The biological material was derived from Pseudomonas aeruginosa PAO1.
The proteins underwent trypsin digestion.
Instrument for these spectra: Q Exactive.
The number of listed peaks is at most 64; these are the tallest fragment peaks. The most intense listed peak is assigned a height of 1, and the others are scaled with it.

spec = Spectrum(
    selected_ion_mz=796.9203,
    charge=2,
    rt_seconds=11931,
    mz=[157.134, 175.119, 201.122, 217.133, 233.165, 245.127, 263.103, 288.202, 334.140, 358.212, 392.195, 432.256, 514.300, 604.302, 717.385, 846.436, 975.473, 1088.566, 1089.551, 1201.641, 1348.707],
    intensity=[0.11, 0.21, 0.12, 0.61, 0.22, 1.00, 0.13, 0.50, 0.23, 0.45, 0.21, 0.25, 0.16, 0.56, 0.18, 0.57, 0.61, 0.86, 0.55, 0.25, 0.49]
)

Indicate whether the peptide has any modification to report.
No, nothing to report.

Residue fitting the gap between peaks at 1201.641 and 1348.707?
The gap comes to 147.066. The residue that fits is phenylalanine (F), residue mass 147.068.

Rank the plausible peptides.
FPFILEEIGDLSGR
P(correct): 0.99
Could also be: n/a

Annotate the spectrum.
175.12 = y1, 201.12 = LS internal, 217.13 = a2, 245.13 = b2, 358.21 = PFI internal, 392.20 = b3, 432.26 = y4, 604.30 = y6, 717.39 = y7, 846.44 = y8, 975.47 = y9, 1088.57 = y10, 1201.64 = y11, 1348.71 = y12